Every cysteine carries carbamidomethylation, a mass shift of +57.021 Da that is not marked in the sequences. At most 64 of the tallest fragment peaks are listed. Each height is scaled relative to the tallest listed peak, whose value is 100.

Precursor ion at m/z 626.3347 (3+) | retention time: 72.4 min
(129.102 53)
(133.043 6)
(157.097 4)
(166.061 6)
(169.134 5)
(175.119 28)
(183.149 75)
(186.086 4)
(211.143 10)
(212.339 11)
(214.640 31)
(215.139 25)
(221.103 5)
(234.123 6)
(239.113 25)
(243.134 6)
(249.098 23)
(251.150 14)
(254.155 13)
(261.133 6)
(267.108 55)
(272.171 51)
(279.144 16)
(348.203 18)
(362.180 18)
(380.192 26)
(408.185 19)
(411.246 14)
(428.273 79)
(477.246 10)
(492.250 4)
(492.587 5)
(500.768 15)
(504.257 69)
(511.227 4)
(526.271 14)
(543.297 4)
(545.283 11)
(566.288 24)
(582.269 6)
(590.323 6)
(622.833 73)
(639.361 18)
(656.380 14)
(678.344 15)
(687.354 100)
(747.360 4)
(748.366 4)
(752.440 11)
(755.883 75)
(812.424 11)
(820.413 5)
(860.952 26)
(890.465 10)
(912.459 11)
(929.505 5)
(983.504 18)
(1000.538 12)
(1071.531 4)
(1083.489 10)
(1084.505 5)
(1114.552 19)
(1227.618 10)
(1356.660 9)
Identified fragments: 175.119 = y_1, 272.171 = y_2, 428.273 = y_3, 214.640 = y_3++, 543.297 = y_4, 656.380 = y_5, 929.505 = y_7, 1000.538 = y_8, 500.768 = y_8++, 566.288 = y_9++, 622.833 = y_10++, 687.354 = y_11++, 755.883 = y_12++, 812.424 = y_13++, 860.952 = y_14++, 157.097 = b_2, 411.246 = y_3-NH3, 526.271 = y_4-NH3, 639.361 = y_5-NH3, 752.440 = y_6-NH3, 983.504 = y_8-NH3, 1114.552 = y_9-NH3, 678.344 = y_11-H2O++, 129.102 = a_2, 183.149 = int(PI-CO), 211.143 = int(PI), 215.139 = int(EI-CO), 239.113 = int(HE-CO), 243.134 = int(EI), 249.098 = int(HE-H2O), 251.150 = int(IH), 267.108 = int(HE), 348.203 = int(PIH), 362.180 = int(IHE-H2O), 380.192 = int(IHE), 477.246 = int(PIHE), 133.043 = immonium C(cam)
Match: GVPIHEIMACILDRPR, probability 0.99
Calculated monoisotopic mass: 1875.9811 Da
Error: +0.6 ppm
Share of listed intensity explained: 79%
From protein: Fructose-1,6-bisphosphatase (SAMN04488557_1551, A0A1I7NCB8)
Protein positions: 166-181
Precursor neutral mass: 1875.982 Da
Order taken from the database: G1-V2, C10-I11

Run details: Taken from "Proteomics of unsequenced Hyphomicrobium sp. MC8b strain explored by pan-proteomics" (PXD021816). The biological source of the sample is Hyphomicrobium sp. MC8b. Sample conditions: strain: MC8b; material: cells; medium: mineral minimal medium; time: exponential phase; genome: PRJEB40967. Peptides were produced with trypsin as the protease. The instrument used was Q Exactive HF.